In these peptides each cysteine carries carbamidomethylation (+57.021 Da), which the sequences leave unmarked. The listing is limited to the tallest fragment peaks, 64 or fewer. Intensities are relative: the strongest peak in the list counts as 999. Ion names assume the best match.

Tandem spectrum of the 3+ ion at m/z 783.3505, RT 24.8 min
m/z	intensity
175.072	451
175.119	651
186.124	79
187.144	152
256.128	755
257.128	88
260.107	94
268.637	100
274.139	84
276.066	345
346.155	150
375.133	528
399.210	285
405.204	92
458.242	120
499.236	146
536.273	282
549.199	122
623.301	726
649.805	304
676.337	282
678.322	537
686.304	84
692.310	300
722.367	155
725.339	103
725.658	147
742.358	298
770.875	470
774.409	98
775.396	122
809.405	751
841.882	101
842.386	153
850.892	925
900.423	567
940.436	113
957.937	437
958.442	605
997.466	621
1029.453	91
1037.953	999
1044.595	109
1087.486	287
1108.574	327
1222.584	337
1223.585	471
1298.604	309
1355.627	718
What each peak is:
175.072,b(2)
175.119,y(1)
186.124,internal-GK
256.128,b(3)-H2O
260.107,internal-VC
268.637,y(4)^2
274.139,b(3)
276.066,internal-CD
346.155,internal-CGK
375.133,internal-VCD
399.210,y(3)
405.204,y(7)^2
499.236,y(9)^2
536.273,y(4)
549.199,b(5)
623.301,y(5)
649.805,y(12)^2
678.322,y(13)^2
722.367,y(6)
742.358,y(14)^2
770.875,y(15)^2
809.405,y(7)
841.882,y(16)-H2O^2
842.386,y(16)-NH3^2
850.892,y(16)^2
900.423,y(17)^2
940.436,y(8)
957.937,y(18)^2
958.442,y(18)^2 isotope
997.466,y(9)
1037.953,y(19)^2
1087.486,y(20)^2
1298.604,y(12)
1355.627,y(13)
Shortlist:
  SSVCDVCGKGPGFGMSVSHSHR - near certain, 99%
Molecular formula: C95H150N32O32S3; Monoisotopic mass: 2347.0256 Da; Matched intensity: 82%; Backbone bonds with an ion: 17 of 21; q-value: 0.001; Protein: Large ribosomal subunit protein bL28 (rpmB, Q0RDM4); Observed mass: 2347.030 Da

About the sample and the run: Sample source (organism): Frankia alni ACN14a. Recorded for this sample: strain: ACN14a. The digestion used trypsin. Instrument = Q Exactive.